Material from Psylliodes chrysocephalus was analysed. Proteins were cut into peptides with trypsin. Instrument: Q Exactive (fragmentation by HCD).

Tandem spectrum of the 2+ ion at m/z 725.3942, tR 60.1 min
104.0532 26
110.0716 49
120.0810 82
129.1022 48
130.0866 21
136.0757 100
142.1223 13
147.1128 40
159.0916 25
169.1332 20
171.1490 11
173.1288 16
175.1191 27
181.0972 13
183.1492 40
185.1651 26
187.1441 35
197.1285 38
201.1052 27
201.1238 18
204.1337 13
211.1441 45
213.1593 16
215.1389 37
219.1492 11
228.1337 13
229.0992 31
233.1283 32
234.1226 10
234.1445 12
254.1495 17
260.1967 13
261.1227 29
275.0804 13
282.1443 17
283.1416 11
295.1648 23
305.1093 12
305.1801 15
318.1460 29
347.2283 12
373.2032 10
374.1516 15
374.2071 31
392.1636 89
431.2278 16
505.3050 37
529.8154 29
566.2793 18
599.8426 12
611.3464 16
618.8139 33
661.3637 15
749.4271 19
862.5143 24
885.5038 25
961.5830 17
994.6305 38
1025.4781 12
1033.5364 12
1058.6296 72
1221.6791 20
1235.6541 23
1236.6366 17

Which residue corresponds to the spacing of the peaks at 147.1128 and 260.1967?
Peak-to-peak difference 113.0839; matches leucine or isoleucine (L/I), residue mass 113.0841.

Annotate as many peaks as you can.
136.0757 = imm. Y, 392.1636 = b3, 1058.6296 = y10, 129.1022 = y1-18, 147.1128 = y1, 994.6305 = y10-64, 229.0992 = b2, 529.8154 = y10^2, 318.1460 = M[+15.9949]GI internal, 201.1052 = a2, 104.0532 = imm. M, 862.5143 = y8, 130.0866 = y1-17, 1221.6791 = y11, 749.4271 = y7, 961.5830 = y9, 611.3464 = y11^2, 374.1516 = b3-18, 260.1967 = y2

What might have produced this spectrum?
MPYPVITAM[+15.9949]GILK (99%)

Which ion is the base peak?
m/z 136.0757: imm. Y, the immonium ion of tyrosine.

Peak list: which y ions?
y1, y2, y7, y8, y9, y10 and y11.